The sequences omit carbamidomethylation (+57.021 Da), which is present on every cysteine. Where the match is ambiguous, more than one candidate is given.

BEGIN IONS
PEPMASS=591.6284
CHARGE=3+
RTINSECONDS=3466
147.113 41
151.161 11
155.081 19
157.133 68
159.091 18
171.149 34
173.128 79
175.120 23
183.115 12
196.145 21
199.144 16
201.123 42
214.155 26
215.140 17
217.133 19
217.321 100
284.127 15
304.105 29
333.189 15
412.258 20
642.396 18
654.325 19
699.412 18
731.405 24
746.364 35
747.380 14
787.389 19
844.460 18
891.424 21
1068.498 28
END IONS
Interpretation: VVASIEPGEGSLEGDWK - fairly high, 90%
Modified residues: none
Chemical formula: C78H121N19O28
Theoretical neutral mass: 1771.8628 Da
Mass error: +0.3 ppm
Explained intensity: 19%
Bonds covered: 5 of 16
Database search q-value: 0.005
Assigned peaks:
  147.113 y1
  333.189 y2
  747.380 y6
  891.424 y8
  199.144 b2
  171.149 a2
  159.091 Imm-W

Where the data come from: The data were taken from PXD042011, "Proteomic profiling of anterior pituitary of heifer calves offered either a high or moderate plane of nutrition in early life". The sample comes from Bos taurus. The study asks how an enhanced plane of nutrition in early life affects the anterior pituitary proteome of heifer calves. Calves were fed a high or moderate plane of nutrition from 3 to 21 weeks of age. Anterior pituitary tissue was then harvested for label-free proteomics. The sample: material: anterior pituitary; time: 21 weeks of age. Enzyme: trypsin. Mass spectrometer: Q Exactive HF. Fragmentation method: HCD.